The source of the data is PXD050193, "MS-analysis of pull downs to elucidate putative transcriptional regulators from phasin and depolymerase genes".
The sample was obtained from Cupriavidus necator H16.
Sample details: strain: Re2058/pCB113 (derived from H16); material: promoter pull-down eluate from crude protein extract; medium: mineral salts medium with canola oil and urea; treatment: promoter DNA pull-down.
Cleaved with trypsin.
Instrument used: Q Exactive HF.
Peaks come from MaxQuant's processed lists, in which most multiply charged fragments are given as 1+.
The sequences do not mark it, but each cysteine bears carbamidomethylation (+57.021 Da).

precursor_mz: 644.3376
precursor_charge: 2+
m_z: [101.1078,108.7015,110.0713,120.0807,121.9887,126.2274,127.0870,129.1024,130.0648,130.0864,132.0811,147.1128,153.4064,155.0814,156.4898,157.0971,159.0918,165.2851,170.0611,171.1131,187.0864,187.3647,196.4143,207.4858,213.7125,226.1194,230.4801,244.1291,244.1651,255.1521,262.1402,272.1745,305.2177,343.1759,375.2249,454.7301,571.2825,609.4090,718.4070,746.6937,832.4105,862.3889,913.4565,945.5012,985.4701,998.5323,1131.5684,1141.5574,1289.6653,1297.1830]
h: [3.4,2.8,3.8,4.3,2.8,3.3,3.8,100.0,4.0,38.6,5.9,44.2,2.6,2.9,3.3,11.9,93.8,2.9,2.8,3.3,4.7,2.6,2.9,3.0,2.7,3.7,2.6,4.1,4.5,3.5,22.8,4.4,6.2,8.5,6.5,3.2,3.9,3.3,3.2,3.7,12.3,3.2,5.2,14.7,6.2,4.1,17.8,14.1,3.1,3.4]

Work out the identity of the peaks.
[(147.1128, "y(1) +K"), (262.1402, "y(2) +D"), (375.2249, "y(3) +L"), (832.4105, "y(7)"), (945.5012, "y(8) +L"), (1131.5684, "y(9) +W"), (157.0971, "b(2) +GV"), (343.1759, "b(3) +W"), (571.2825, "b(5) +LD"), (913.4565, "b(8) +RGE"), (1141.5574, "b(10) +LD"), (130.0864, "y(1)-NH3"), (244.1291, "y(2)-H2O"), (129.1024, "a(2)"), (101.1078, "imm(K)"), (159.0918, "imm(W)")]

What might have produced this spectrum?
GVWLDRGELDK
Est. probability: 0.99

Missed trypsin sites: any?
Missed cleavage count: 1; located after R6.

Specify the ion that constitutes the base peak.
The ion a(2) accounts for m/z 129.1024: the first 2 residues (GV), charge 1+, minus CO.